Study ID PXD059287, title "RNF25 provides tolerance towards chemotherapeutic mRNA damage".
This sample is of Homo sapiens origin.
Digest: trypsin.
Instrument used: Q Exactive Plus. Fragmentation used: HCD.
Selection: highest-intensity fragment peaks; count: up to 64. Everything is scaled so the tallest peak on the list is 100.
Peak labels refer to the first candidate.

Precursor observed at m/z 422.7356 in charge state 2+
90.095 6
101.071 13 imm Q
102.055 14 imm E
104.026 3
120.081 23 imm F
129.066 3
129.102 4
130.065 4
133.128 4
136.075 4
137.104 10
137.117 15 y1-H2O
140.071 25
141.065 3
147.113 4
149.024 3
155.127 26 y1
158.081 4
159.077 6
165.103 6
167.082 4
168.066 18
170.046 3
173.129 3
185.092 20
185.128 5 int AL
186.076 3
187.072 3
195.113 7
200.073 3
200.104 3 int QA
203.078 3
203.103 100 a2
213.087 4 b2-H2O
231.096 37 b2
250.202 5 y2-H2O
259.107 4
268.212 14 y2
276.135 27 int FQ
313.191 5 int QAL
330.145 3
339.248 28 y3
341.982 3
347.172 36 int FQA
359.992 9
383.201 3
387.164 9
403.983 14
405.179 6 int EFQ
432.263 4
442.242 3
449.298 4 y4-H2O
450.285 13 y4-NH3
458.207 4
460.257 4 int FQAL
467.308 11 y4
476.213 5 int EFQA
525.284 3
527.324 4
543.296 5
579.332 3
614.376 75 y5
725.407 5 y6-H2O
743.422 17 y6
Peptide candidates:
1. TEFQALK[Label:13C(6)15N(2)] [0.99]
Monoisotopic mass: 843.4582 Da
Mass error: -1.8 ppm
Bond coverage: 6 of 6
Stretches of unproven order: none